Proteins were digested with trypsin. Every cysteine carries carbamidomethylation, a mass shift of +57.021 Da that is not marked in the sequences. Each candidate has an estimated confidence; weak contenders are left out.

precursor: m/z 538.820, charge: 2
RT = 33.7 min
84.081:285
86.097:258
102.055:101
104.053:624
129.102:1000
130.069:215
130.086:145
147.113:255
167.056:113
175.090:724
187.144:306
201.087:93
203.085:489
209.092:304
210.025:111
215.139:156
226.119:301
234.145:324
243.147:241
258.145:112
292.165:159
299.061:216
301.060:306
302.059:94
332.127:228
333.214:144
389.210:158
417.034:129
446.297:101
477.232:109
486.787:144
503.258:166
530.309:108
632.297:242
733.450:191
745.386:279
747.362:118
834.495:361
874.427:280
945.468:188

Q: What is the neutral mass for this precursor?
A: The m/z less the proton mass (1.00728), all multiplied by 2, is 1075.625 Da.

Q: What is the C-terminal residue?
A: Lysine, symbol K.

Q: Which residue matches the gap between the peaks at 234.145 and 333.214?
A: For a gap of 99.069, the match is valine (V), with residue mass 99.068.

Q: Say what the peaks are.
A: y1 +K = 147.113, y2 +S = 234.145, y3 +V = 333.214, y4 +I = 446.297, y7 +STV = 733.450, y8 +T = 834.495, b2 +NK = 243.147, y1-H2O = 129.102, y1-NH3 = 130.086, b2-NH3 = 226.119, prec-NH3(2+) = 530.309, Imm-K-NH3 = 84.081, Imm-L/I = 86.097

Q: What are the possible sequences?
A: NKTSTVIVSK
Assignment confidence: 99%
Probable co-eluting peptide: MAELENNQK (2+, m/z 538.76): b2 = 203.085, b3 = 332.127, y4 = 503.258, y5 = 632.297, y6 = 745.386, y7 = 874.427, y8 = 945.468